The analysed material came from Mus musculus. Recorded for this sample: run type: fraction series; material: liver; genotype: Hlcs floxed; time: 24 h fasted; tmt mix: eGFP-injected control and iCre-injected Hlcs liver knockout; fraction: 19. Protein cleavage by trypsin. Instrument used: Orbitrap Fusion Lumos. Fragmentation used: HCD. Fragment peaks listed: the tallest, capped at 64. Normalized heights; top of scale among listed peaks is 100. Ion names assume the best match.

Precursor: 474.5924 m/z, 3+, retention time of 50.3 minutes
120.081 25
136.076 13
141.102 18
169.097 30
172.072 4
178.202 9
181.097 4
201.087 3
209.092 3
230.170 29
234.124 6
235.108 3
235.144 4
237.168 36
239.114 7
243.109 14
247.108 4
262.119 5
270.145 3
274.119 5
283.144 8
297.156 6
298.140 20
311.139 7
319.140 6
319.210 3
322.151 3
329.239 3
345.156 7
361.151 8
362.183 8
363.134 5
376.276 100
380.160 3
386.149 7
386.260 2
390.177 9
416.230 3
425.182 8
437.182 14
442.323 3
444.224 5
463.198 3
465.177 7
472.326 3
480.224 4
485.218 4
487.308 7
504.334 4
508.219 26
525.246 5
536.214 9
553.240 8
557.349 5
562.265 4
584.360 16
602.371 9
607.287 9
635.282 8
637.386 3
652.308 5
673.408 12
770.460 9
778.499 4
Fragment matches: 120.081 imm F, 136.076 imm Y, 141.102 int PA-28, 169.097 int PA, 172.072 int GN, 201.087 int AE, 230.170 intact tag, 234.124 int NF-28, 237.168 y2^2+, 243.109 b3, 262.119 int NF, 283.144 int FY-28, 298.140 int PAE, 311.139 int FY, 319.140 int GNF, 362.183 a4, 376.276 y1, 390.177 b4, 425.182 int NFY, 525.246 a5, 536.214 b5-17, 553.240 b5, 584.360 y3-18, 602.371 y3, 635.282 b6-17, 652.308 b6, 673.408 y4, 770.460 y5
Suggested sequence: AGNFYVPAEPK(+229.16)
Assignment confidence: confident, 99%
PTMs: a TMT 6/10/11-plex tag on K11
Molecular formula: C64[13C]4H101N14[15N]O18
Calculated mass: 1420.7554 Da
Error: +0.0 ppm
Share of listed intensity explained: 69%
Backbone bonds with an ion: 8 of 10
Protein: Large ribosomal subunit protein uL30 (Rpl7, P14148)
Observed mass: 1420.755 Da
Residues the ladder does not order: A1-N3